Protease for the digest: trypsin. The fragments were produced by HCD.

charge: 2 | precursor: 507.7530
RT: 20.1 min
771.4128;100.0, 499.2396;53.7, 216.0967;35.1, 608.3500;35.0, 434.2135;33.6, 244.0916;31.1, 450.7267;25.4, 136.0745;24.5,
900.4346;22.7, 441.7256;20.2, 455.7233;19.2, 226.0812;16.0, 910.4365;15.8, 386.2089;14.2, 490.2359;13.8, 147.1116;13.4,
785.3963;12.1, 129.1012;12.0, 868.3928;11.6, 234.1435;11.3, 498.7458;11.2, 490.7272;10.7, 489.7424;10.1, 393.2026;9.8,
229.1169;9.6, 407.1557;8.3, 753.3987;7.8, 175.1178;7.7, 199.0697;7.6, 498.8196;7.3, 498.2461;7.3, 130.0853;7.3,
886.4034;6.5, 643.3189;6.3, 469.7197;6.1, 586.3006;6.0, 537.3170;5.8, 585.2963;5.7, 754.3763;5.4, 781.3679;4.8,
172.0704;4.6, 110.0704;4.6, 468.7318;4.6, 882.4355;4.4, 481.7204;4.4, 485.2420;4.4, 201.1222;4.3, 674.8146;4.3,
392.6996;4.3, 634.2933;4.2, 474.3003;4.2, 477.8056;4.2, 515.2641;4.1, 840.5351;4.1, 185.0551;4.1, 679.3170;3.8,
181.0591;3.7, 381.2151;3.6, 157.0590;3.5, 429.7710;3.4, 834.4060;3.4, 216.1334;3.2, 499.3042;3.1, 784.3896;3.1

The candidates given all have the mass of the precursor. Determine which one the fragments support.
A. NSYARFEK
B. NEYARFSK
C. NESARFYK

B, sequence NEYARFSK. Matching b and y ions: 3 for A, 13 for B and 6 for C.

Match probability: 99%
Fragment ions:
y6 771.4128
precursor-NH3 2+ 499.2396
a2 216.0967
y5 608.3500
b2 244.0916
y7 2+ 450.7267
imm. Y 136.0745
y7-H2O 2+ 441.7256
b2-H2O 226.0812
y6 2+ 386.2089
y1 147.1116
y1-H2O 129.1012
b7 868.3928
y2 234.1435
precursor-H2O 2+ 498.7458
b3 407.1557
y6-H2O 753.3987
y1-NH3 130.0853
y4 537.3170
y6-NH3 754.3763
b6 781.3679
y7-H2O 882.4355
b5 634.2933
y3 381.2151
y2-H2O 216.1334